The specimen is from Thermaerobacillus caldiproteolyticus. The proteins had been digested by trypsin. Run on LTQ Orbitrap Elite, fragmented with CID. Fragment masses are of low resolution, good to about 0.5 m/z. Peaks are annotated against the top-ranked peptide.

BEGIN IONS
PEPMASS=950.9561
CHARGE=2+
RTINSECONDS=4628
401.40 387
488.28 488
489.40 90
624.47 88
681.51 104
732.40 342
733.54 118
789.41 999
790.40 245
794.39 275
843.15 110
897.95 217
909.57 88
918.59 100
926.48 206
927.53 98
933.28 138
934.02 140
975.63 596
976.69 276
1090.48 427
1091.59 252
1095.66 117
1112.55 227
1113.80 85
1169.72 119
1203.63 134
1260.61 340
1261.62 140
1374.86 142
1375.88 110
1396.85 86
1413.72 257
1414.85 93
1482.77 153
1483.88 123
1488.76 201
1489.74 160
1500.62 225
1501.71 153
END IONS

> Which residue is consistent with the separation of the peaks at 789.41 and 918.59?
With a residue mass of 129.04, glutamate (E) matches the gap of 129.18.

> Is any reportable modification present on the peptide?
None.

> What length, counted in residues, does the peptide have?
Residues: 18.

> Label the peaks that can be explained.
y3 +PER 401.40 | y4 +S 488.28 | y6 +PF 732.40 | y7 +G 789.41 | y8 +E 918.59 | y9 +G 975.63 | y10 +D 1090.48 | y11 +L 1203.63 | y12 +G 1260.61 | y14 +NN 1488.76 | b9 926.48 | b11 +GE 1112.55 | b12 +G 1169.72 | b14 +PF 1413.72 | b15 +S 1500.62 | y16-H2O++ 843.15 | b6-NH3 624.47 | b8-NH3 794.39 | b15-H2O 1482.77 | y4 13C 489.40 | y6 13C 733.54 | y7 13C 790.40 | b9 13C 927.53 | y9 13C 976.69 | y10 13C 1091.59 | y12 13C 1261.62 | b14 13C 1414.85 | b15-H2O 13C 1483.88 | y14 13C 1489.74 | b15 13C 1501.71

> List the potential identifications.
VVDVNNGLDGEGPFSPER - 99%